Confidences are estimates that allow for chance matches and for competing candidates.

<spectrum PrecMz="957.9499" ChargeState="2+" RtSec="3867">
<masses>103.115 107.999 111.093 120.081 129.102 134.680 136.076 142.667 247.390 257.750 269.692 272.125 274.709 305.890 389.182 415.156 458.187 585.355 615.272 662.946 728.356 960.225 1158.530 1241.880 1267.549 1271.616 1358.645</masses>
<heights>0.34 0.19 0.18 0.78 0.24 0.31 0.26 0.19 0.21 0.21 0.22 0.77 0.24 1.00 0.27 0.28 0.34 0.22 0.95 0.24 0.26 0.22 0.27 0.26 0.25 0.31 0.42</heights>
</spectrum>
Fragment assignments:
mz,ion
415.156,y4
615.272,y6
728.356,y7
1158.530,y11
1271.616,y12
1358.645,y13
272.125,b3
458.187,b5
Candidate sequences:
* DGVADVSIEDSVISLSGDH, probability 90%
Elemental formula: C79H127N21O34 | Calculated mass: 1913.8854 Da | Precursor mass error: -0.1 ppm | Matched intensity: 38% | Protein match: Superoxide dismutase [Cu-Zn] (SOD1, P00441) | Specificity: one end was not made by the enzyme | Residues the ladder does not order: D1-V3, A4-D5, E9-V12, S14-L15, S16-H19

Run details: Organism: Homo sapiens. Recorded for this sample: material: cerebrospinal fluid. Peptides were produced with trypsin as the protease. Measured on Q Exactive HF.